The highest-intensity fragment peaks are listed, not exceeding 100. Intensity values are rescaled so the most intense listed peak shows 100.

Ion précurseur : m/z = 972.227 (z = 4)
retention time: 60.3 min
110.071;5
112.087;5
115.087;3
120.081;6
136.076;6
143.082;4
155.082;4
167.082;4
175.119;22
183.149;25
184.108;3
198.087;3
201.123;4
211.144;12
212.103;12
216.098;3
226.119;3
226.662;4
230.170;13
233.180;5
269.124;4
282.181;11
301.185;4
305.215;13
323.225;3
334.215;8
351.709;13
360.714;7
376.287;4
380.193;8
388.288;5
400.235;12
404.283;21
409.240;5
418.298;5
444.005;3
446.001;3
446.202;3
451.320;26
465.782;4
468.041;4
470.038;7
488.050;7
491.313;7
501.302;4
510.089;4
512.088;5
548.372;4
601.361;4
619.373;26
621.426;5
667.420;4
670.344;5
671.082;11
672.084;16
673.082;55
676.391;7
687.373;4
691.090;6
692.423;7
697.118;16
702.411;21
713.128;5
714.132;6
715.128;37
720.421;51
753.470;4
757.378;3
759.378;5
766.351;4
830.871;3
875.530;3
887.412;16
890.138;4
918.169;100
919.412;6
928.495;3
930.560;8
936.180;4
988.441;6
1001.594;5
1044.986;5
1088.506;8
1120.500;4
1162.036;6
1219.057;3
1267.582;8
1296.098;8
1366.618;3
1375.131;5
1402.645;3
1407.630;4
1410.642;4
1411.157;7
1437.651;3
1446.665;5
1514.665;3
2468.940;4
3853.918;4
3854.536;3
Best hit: [TMTpro]-VSQTPIAAGTGPNFSLSDLESSSYYSM[Oxidation]SPGAMRR selected as M+1 (0.80); else [TMTpro]-VSQTPIAAGTGPN[Deamidated]FSLSDLESSSYYSM[Oxidation]SPGAMRR (0.10)
Organism: Homo sapiens | Neutral mass: 3884.879 Da (M+1 peak)
Explained peaks for the first candidate: {"Imm-R-NH3": 112.09, "Imm-F": 120.08, "Imm-Y": 136.08, "y1": 175.12, "internal GTG-H2O": 198.09, "internal GTG": 216.10, "internal PGA": 226.12, "internal GPN": 269.12, "internal PIA": 282.18, "whole tag": 305.22, "a1": 376.29, "b1": 404.28, "internal PNFS": 446.20, "b2": 491.31, "b3-H2O": 601.36, "b3": 619.37, "y6-NH3": 670.34, "y6": 687.37, "a4": 692.42, "b4-H2O": 702.41, "b4": 720.42, "y7-NH3": 757.38, "y16-CH4SO++": 887.41, "y16++": 919.41, "b6": 930.56, "b7": 1001.59, "y20-CH4SO++": 1088.51, "y20++": 1120.50}

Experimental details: Material from Homo sapiens was analysed. Conditions of this sample: strain: LNCaP; material: nuclear lysate. The digest was prepared with trypsin. The instrument in this experiment was Orbitrap Exploris 480; ions were fragmented by HCD.